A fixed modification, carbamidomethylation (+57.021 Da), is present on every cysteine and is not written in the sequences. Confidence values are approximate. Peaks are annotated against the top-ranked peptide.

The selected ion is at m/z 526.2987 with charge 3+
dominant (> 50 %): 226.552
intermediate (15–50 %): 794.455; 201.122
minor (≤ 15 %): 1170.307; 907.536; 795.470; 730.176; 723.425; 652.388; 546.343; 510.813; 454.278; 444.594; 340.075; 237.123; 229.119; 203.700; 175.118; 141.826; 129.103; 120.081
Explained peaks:
m/z 175.118: y1 +R
m/z 652.388: y5
m/z 723.425: y6 +A
m/z 794.455: y7 +A
m/z 907.536: y8 +I
m/z 454.278: y8^2
m/z 510.813: y9^2 +L
m/z 546.343: y10^2 +A
m/z 229.119: b2 +DL
m/z 201.122: a2
Best candidate: DLQEALIAAHNLLR - 0.99
Modified residues: none
Chemical formula: C69H117N21O21
Share of listed intensity explained: 41%
Precursor neutral mass: 1575.874 Da
Order not fixed by the main ion series: D1-L2, Q3-E4, H10-L13

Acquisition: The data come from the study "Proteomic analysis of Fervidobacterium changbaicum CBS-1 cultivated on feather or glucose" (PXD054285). The biological source of the sample is Fervidobacterium changbaicum. Protein digestion was performed with trypsin. Mass spectrometer: Orbitrap Exploris 480.